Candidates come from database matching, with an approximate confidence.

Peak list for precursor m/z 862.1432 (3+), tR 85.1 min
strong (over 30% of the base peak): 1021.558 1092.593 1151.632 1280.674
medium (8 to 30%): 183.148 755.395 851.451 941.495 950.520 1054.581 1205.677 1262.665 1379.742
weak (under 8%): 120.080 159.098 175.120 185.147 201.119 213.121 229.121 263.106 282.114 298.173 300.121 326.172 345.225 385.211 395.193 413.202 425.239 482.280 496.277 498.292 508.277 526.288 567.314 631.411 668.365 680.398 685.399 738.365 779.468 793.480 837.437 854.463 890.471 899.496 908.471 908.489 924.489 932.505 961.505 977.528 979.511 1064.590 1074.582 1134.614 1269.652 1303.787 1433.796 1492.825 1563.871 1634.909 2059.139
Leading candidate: IPDSLPLDVAALVEPISVSWHAVR (confidence 98%)
Intensity explained: 86%
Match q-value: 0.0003
Observed mass: 2583.408 Da
Residues whose order the peaks leave open: I1-D3, P6-D8, A22-V23
Ions assigned: y1+ 175.120, a2+ 183.148, a3+ 298.173, internal-PDS 300.121, b3+ 326.172, y3+ 345.225, a4+ 385.211, b4-H2O+ 395.193, b4+ 413.202, internal-PLDV 425.239, y4+ 482.280, internal-PLDVA 496.277, a5+ 498.292, b5-H2O+ 508.277, b5+ 526.288, y10-H2O++ 567.314, y5+ 668.365, y6-NH3+ 738.365, y6+ 755.395, y7-NH3+ 837.437, b8+ 851.451, y7+ 854.463, b9-H2O+ 932.505, y8+ 941.495, b9+ 950.520, b10+ 1021.558, y9+ 1054.581, b11-H2O+ 1074.582, b11+ 1092.593, y10-NH3+ 1134.614, y10+ 1151.632, b12+ 1205.677, y11-H2O+ 1262.665, y11+ 1280.674, y12+ 1379.742, b14+ 1433.796, y13+ 1492.825, y14+ 1563.871, y15+ 1634.909, y19+ 2059.139

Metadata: Protease used: trypsin.